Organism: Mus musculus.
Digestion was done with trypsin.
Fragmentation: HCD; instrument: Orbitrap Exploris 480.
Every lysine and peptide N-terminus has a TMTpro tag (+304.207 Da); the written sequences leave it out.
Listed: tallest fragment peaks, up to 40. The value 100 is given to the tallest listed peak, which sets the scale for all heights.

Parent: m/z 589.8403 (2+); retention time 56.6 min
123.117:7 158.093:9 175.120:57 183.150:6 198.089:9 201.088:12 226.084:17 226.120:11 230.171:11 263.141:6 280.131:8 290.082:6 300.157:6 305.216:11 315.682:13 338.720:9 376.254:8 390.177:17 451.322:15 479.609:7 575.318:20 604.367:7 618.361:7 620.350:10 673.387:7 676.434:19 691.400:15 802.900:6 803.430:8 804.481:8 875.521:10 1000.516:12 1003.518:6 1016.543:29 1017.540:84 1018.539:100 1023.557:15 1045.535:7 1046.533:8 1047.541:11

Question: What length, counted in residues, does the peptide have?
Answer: 8 residues long.

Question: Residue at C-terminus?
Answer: Arginine (R).

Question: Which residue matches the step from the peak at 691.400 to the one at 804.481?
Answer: A residue mass of 113.084, that of leucine or isoleucine (L/I), matches the observed gap of 113.081.

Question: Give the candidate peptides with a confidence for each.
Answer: AVESLAER (prob. 0.99)

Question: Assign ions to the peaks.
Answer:
158.093  y1-NH3
175.120  y1
305.216  intact tag
376.254  b1
575.318  y5
604.367  b3
673.387  b4-H2O
691.400  b4
803.430  y7
804.481  b5
875.521  b6

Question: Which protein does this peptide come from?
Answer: CDK5 regulatory subunit-associated protein 2 (Cdk5rap2, Q8K389), residues 129 to 136.